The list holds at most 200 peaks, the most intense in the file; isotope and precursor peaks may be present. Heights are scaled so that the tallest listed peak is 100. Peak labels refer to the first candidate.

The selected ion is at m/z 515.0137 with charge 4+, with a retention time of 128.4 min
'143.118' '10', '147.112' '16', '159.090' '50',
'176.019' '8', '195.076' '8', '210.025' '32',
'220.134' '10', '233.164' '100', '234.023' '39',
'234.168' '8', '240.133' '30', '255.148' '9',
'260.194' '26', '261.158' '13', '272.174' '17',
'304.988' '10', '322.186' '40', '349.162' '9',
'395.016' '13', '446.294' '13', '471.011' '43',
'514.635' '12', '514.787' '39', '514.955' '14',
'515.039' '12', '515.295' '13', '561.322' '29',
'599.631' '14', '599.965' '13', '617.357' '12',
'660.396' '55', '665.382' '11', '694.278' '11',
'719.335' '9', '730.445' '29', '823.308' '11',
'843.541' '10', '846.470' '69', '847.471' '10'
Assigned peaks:
- y1 +K, 147.112
- y2 +L, 260.194
- y4 +SV, 446.294
- y5 +D, 561.322
- y6 +V, 660.396
- y7 +W, 846.470
- y15+++, 599.631
- b2 +LF, 261.158
- y6-NH3++, 322.186
- a2, 233.164
- int(PNH), 349.162
- int(PNHETD), 694.278
- immonium W, 159.090
- a2 iso1, 234.168
- y15+++ iso1, 599.965
- y7 iso1, 847.471
Best candidate: LFPNHETDEKWVDSVLK (90%)
Modified residues: none; Error: -0.4 ppm; Matched intensity: 54%; Backbone bonds with an ion: 7 of 16; Source protein: RNA polymerase sigma factor RpoD (rpoD, P26480); Taxon: Pseudomonas aeruginosa; Precursor neutral mass: 2056.026 Da; Stretches of unproven order: L1-F2, P3-K10, S14-V15

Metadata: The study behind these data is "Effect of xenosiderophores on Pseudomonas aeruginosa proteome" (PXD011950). Sampled organism(s): Pseudomonas aeruginosa PAO1. The sample: strain: PAO1; material: cell lysate; medium: iron-starvation medium. Enzyme used for proteolysis: trypsin. The instrument used was Q Exactive.